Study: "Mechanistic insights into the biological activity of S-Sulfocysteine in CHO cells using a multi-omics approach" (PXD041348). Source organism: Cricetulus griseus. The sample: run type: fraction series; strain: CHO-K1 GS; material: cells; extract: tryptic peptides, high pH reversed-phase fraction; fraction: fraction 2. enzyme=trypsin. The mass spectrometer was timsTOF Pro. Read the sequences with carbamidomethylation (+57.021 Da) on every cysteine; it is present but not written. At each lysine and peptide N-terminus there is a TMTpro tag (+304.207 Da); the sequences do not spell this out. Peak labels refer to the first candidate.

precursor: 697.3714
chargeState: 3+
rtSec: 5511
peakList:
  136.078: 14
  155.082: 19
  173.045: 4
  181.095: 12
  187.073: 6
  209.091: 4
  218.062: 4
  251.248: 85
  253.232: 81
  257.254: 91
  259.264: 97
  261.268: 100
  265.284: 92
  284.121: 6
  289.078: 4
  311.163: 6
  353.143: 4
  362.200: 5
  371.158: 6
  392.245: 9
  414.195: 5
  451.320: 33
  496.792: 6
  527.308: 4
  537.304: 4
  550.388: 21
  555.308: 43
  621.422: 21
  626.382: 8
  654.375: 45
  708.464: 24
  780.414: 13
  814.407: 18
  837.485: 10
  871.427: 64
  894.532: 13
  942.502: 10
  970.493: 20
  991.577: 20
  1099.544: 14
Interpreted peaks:
451.320 → y1+
550.388 → y2+
621.422 → y3+
708.464 → y4+
837.485 → y5+
894.532 → y6+
991.577 → y7+
392.245 → b1+
555.308 → b2+
654.375 → b3+
814.407 → b4+
871.427 → b5+
970.493 → b6+
1099.544 → b7+
537.304 → b2-H2O+
527.308 → a2+
626.382 → a3+
942.502 → a6+
284.121 → int(EPG)
371.158 → int(PGES)
136.078 → Imm-Y
Best candidate: SYVCGVEPGESAVK
P(correct): 0.99
PTMs: only the fixed ones | Theoretical neutral mass: 2089.1011 Da | Explained intensity: 39% | Bonds covered: 13 of 13 | Neutral mass: 2089.092 Da | Order taken from the database: none